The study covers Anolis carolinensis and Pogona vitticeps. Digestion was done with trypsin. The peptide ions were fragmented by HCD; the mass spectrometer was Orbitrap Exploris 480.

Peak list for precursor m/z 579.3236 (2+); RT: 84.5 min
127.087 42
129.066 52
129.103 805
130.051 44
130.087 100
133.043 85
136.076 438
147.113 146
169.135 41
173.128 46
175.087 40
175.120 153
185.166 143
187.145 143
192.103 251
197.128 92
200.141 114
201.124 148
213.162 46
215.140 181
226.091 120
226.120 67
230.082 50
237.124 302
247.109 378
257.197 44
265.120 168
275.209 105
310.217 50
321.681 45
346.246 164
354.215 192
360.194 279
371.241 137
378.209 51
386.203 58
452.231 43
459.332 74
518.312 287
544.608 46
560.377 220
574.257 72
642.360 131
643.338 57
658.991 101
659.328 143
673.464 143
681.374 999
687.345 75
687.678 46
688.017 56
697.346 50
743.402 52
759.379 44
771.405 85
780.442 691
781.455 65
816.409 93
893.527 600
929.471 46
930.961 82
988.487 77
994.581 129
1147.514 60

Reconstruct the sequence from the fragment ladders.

A precursor at m/z 579.3236 with charge 2+ means a neutral mass of 1156.633 Da.

Reading from the C-terminal end, the y series starts at water plus a proton (19.018):
y1 175.120: +156.102 = R
y3 371.241: +196.121 = a gap that fits P + V (order open)
y4 518.312: +147.071 = F
y5 681.374: +163.062 = Y
y6 780.442: +99.068 = V
y7 893.527: +113.085 = L/I
y8 994.581: +101.054 = T
The whole peptide (MH+) lies 163.06 above the last y ion, matching Y

These singly charged ions give only part of the sequence: YTLVYF{196.121}R. L stands for leucine or isoleucine, which have the same mass.

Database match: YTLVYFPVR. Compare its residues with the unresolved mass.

PV weighs 196.121, for the gap of 196.121.
Whole peptide: calculated 1156.628 Da, measured 1156.633.

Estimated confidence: 0.99
Peaks accounted for: 136.076 = imm(Y); 169.135 = internal PV-28; 175.120 = y1; 185.166 = internal LV-28; 187.145 = internal TL-28; 197.128 = internal PV; 213.162 = internal LV; 215.140 = internal TL; 237.124 = a2; 247.109 = b2-18; 265.120 = b2; 354.215 = y3-17; 360.194 = b3-18; 371.241 = y3; 518.312 = y4; 681.374 = y5; 780.442 = y6; 893.527 = y7; 994.581 = y8